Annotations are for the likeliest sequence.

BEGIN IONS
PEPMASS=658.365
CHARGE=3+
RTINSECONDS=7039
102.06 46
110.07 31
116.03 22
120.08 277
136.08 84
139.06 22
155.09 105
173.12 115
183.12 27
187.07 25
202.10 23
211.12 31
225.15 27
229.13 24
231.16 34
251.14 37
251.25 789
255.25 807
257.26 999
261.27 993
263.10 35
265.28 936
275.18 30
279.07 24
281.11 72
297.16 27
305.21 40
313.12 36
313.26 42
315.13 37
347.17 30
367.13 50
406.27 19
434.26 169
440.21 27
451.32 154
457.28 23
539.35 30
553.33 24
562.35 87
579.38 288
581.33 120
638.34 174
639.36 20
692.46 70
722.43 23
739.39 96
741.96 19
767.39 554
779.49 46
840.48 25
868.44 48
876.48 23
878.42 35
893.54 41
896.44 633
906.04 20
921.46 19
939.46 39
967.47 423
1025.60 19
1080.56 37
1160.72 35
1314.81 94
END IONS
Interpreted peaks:
120.08	immonium F
305.21	intact tag
406.27	a1
434.26	b1
451.32	y1
553.33	a2
562.35	y2-NH3
579.38	y2
581.33	b2
638.34	b3
692.46	y3
739.39	a4
767.39	b4
779.49	y4
868.44	a5
878.42	b5-H2O
893.54	y5
896.44	b5
967.47	b6
1080.56	b7
Leading candidate: [TMTpro]-EFGEEALNSLQK[TMTpro] 99%
Modifications: a TMTpro tag on the N-terminus and a TMTpro tag on K12
Chemical formula: C75[13C]14H143N17[15N]4O28
Monoisotopic mass: 1972.0763 Da
Cleavages seen: 11 of 11
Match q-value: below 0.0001
Protein match: ADP-ribose pyrophosphatase, mitochondrial (Nudt9, G3IGY6)
Organism: Cricetulus griseus
Order not shown by the fragments: none

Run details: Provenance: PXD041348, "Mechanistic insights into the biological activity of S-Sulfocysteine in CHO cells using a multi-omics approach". Sample: Cricetulus griseus. Digestion enzyme: trypsin. Acquisition was done on timsTOF Pro.